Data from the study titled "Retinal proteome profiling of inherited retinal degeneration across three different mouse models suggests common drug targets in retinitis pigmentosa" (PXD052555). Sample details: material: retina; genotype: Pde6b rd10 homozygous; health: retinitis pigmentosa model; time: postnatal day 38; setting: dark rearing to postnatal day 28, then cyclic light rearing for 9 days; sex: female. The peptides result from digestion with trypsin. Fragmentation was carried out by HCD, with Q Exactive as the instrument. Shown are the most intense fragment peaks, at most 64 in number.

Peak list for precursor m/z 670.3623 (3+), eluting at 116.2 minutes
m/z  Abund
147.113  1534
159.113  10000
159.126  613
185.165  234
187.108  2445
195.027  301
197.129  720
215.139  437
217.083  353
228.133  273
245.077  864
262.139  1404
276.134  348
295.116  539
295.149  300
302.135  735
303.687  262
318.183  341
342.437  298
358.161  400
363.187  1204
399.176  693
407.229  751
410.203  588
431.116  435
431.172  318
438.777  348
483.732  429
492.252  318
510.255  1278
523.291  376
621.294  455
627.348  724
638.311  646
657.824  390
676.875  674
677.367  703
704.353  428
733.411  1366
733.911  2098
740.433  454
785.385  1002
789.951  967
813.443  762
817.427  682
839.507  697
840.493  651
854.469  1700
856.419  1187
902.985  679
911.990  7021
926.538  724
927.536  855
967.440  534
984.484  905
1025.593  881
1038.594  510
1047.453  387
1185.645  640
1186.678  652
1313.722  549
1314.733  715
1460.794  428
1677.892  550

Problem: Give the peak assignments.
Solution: 147.113 is y1 | 159.113 is a2 | 187.108 is b2 | 217.083 is int TD | 228.133 is int VQ | 245.077 is int DE | 262.139 is y2 | 276.134 is int FQ | 302.135 is b3 | 358.161 is int DEI | 363.187 is y3 | 407.229 is b7^2+ | 431.172 is b4 | 483.732 is y8-18^2+ | 492.252 is y4-18 | 510.255 is y4 | 621.294 is y5-17 | 638.311 is y5 | 676.875 is y11^2+ | 677.367 is b12-18^2+ | 733.411 is y12^2+ | 733.911 is y12^2+ 13C | 785.385 is y6 | 789.951 is y13^2+ | 813.443 is b7 | 854.469 is y14^2+ | 856.419 is y7 | 902.985 is y15-18^2+ | 911.990 is y15^2+ | 926.538 is b8 | 927.536 is b8 13C | 967.440 is y8-17 | 984.484 is y8 | 1025.593 is b9

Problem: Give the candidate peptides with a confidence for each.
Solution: SVDEIIRLVQAFQFTDK [99%]